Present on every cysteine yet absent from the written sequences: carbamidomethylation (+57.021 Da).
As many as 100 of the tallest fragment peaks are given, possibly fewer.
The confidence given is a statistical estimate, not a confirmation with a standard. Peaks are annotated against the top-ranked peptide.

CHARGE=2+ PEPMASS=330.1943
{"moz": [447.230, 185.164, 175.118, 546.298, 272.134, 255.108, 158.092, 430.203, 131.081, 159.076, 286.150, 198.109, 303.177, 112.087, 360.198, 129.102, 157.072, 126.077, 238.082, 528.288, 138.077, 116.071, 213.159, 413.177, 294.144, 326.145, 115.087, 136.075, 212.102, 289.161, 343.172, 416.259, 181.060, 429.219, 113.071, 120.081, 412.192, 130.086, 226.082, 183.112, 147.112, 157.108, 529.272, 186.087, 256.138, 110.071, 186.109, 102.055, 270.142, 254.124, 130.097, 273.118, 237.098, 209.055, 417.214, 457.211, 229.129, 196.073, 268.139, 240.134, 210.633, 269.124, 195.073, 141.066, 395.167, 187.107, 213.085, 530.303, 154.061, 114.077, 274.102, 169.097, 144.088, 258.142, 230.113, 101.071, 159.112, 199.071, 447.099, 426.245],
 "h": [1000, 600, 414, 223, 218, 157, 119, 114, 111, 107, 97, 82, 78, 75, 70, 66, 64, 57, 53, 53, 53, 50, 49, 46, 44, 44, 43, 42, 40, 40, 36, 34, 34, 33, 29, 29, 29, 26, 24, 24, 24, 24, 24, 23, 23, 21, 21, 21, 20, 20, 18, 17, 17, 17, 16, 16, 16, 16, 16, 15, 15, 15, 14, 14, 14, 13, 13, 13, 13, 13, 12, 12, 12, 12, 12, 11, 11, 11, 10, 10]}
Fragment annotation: none
Plausible peptides: unassigned

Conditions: The study covers Mycobacterium tuberculosis and Homo sapiens. Sample details: material: blood plasma; extract: FASP tryptic digest. The digestion used trypsin. Fragment spectra were generated by HCD and measured on Q Exactive.